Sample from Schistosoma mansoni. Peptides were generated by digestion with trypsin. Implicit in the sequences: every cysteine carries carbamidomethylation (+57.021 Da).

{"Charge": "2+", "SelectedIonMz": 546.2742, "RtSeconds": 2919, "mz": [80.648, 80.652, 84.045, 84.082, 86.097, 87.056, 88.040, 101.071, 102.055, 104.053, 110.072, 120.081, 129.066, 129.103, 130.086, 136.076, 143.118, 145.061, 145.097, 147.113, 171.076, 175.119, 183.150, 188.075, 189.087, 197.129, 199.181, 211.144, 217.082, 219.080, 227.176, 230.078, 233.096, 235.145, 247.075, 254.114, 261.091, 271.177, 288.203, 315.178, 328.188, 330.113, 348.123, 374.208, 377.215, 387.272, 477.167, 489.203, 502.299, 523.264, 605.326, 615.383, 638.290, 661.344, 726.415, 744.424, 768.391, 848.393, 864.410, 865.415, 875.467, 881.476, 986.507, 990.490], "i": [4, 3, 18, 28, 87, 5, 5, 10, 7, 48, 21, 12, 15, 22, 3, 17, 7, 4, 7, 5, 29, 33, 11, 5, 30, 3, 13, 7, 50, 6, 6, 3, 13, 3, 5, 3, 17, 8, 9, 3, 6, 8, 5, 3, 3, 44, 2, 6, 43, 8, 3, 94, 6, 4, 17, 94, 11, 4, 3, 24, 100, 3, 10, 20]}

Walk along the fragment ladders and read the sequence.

Taking the precursor at m/z 546.2742 with its charge of 2+, we get a neutral mass of 1090.534 Da.

y series read C-terminus first; origin at water plus a proton (19.018):
y1 175.119: +156.101 = R
y2 288.203: +113.084 = L/I
y3 387.272: +99.069 = V
y4 502.299: +115.027 = D
y5 615.383: +113.084 = L/I
y6 744.424: +129.041 = E
y7 875.467: +131.043 = M
y8 990.490: +115.023 = D
Step from the last y ion to MH+: 101.05 = T

Reading the b ions from the N-terminus, with a proton (1.007) as the start:
b2 217.082: +216.075 = perhaps D + T, or E + S (order unknown)
b3 348.123: +131.041 = M
b4 477.167: +129.044 = E

Peptide match TDMELDVIR; calc. mass 1090.533 Da. The mass differences alone cannot distinguish L from I.

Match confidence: almost certain
Fragment ions:
- 84.05: immonium E-H2O
- 86.10: immonium L/I
- 88.04: immonium D
- 102.06: immonium E
- 104.05: immonium M
- 175.12: y1+
- 189.09: a2+
- 217.08: b2+
- 219.08: int. DM-CO
- 233.10: int. ME-CO
- 247.08: int. DM
- 261.09: int. ME
- 271.18: y2-NH3+
- 288.20: y2+
- 328.19: int. LDV
- 330.11: b3-H2O+
- 348.12: b3+
- 387.27: y3+
- 477.17: b4+
- 489.20: int. DMEL
- 502.30: y4+
- 615.38: y5+
- 726.42: y6-H2O+
- 744.42: y6+
- 875.47: y7+
- 990.49: y8+